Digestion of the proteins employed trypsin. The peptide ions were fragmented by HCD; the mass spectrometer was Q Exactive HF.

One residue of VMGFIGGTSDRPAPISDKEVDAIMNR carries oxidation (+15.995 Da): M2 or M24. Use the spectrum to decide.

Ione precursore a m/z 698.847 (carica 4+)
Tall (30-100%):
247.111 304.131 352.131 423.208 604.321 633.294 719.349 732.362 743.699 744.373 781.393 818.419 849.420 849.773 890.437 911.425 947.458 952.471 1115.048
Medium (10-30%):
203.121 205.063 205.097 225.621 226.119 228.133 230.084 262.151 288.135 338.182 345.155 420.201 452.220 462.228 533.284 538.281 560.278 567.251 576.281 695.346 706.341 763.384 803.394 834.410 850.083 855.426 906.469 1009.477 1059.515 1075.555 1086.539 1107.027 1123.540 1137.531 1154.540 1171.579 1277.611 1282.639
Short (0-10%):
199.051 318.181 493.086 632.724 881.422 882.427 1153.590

M2 accounts for y5 at 604.321, y6 at 719.349 and y21(2+) at 1115.048, which M24 cannot do. VM[+15.9949]GFIGGTSDRPAPISDKEVDAIMNR, with M2 as the site.

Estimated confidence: firm, 99%
Fragment assignments:
internal M[+15.9949]G 205.063
internal GF 205.097
internal IGG 228.133
b2 247.111
b3 304.131
internal GFI 318.181
internal M[+15.9949]GF 352.131
y3 420.201
y4 533.284
y9(2+) 538.281
y5 604.321
y6 719.349
y21(3+) 743.699
y13(2+) 744.373
y22(3+) 781.393
y7 818.419
y24(3+) 849.420
y16(2+) 906.469
y8 947.458
y9 1075.555
y20(2+) 1086.539
y21(2+) 1115.048
b11 1137.531
y22(2+) 1171.579
y11 1277.611